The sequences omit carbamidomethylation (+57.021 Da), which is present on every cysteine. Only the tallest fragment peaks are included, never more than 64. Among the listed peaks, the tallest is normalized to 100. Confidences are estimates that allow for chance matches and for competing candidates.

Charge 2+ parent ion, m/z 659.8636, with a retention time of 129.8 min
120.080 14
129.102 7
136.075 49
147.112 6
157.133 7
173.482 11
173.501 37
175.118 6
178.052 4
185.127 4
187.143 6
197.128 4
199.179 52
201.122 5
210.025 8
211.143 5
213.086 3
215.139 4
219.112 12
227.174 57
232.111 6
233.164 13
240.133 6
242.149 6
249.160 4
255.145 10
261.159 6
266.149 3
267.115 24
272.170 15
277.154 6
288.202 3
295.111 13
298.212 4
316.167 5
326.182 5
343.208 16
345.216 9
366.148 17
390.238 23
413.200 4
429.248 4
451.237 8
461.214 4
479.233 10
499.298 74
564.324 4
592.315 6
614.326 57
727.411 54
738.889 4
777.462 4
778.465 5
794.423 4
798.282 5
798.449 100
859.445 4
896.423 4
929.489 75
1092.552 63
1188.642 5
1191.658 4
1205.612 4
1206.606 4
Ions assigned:
mz,ion
175.12,y1 +R
272.17,y2 +P
343.21,y3 +A
499.30,y5 +GV
614.33,y6 +D
727.41,y7 +I
798.45,y8 +A
929.49,y9 +M
1092.55,y10 +Y
227.17,b2 +LL
390.24,b3 +Y
592.32,b5 +MA
255.15,y2-NH3
326.18,y3-NH3
859.45,b8-H2O
199.18,a2
564.32,a5
157.13,internal AI-CO
185.13,internal AI
249.16,internal LY-CO
267.12,internal YM-CO
277.15,internal LY
295.11,internal YM
316.17,internal MAI
366.15,internal YMA
479.23,internal LYMA
136.08,immonium Y
Best hit: LLYMAIDGVAPR, probability 0.99
PTMs: none
Intensity explained: 76%
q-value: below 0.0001
Protein's organism: Mus musculus
Measured neutral mass: 1317.713 Da
Residues whose order the peaks leave open: G8-V9

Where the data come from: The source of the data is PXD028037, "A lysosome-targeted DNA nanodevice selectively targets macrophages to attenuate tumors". Sample species: Mus musculus. Digestion of the proteins employed trypsin. Tandem mass spectra were obtained on Orbitrap Fusion Lumos by means of HCD fragmentation.